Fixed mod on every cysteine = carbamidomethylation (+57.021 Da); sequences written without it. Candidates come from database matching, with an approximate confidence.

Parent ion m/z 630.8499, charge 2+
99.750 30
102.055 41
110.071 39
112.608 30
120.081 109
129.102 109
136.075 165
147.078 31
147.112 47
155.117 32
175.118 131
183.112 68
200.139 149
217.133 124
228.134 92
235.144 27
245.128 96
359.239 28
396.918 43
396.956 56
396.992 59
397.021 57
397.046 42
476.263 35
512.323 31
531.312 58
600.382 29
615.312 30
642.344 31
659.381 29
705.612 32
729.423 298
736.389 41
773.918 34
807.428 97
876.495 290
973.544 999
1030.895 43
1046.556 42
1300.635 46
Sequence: SSIPFEQIALR
Assignment confidence: almost certain, 99%
PTMs: none
Share of listed intensity explained: 59%
From protein: Vacuolar protein sorting-associated protein 18 homolog (A0A3Q0KNL0)
Protein's organism: Schistosoma mansoni
Fragment annotation: 102.055 is immonium E, 120.081 is immonium F, 147.078 is a2+, 175.118 is y1+, 217.133 is internal PF-CO, 245.128 is internal PF, 359.239 is y3+, 600.382 is y5+, 615.312 is internal PFEQI, 729.423 is y6+, 876.495 is y7+, 973.544 is y8+

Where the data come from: Derived from Schistosoma mansoni. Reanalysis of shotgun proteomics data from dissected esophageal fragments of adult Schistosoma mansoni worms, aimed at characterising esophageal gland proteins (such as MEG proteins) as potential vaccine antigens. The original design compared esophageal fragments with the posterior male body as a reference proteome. Sample conditions: material: esophageal fragment of adult worm; time: adult, 45 days after mouse infection. The proteins were cleaved with trypsin. Spectra from Q Exactive HF.